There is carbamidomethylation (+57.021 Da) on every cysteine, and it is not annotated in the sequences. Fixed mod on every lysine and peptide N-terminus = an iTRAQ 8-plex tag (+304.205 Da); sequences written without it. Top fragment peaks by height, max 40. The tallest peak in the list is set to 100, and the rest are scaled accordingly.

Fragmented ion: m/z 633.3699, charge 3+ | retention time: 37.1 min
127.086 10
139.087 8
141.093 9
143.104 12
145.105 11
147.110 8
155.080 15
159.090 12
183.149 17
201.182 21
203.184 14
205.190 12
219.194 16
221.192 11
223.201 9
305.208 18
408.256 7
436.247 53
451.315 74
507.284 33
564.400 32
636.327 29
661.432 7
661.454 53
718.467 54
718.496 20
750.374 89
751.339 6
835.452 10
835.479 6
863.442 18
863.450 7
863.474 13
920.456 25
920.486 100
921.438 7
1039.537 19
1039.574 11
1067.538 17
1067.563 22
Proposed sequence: MAENLGFLGPLK
Confidence: 0.99
PTMs: only the fixed ones | Calculated monoisotopic mass: 1897.0957 Da | Precursor error: -4.1 ppm | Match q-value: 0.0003 | From protein: Succinate--CoA ligase [ADP-forming] subunit beta, mitochondrial (SUCLG2, A0ABI7W6B3) | Location: 207-218 | Species: Felis catus | Precursor neutral mass: 1897.088 Da
Fragment assignments:
127.086 10 int(GP-CO)
139.087 8 ?
141.093 9 ?
143.104 12 ?
145.105 11 ?
147.110 8 ?
155.080 15 int(GP)
159.090 12 ?
183.149 17 ?
201.182 21 ?
203.184 14 ?
205.190 12 ?
219.194 16 ?
221.192 11 ?
223.201 9 ?
305.208 18 tag ion
408.256 7 a1
436.247 53 b1
451.315 74 y1
507.284 33 b2
564.400 32 y2
636.327 29 b3
661.432 7 ?
661.454 53 y3
718.467 54 y4
718.496 20 ?
750.374 89 b4
751.339 6 ?
835.452 10 a5
835.479 6 ?
863.442 18 ?
863.450 7 b5
863.474 13 ?
920.456 25 ?
920.486 100 b6
921.438 7 ?
1039.537 19 ?
1039.574 11 ?
1067.538 17 b7
1067.563 22 ?

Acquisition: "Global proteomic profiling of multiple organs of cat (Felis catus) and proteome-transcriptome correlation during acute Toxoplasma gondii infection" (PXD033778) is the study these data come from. The sample derives from Felis catus. Sample details: time: 7 days post-infection. The proteins were cleaved with trypsin. The instrument was TripleTOF 5600.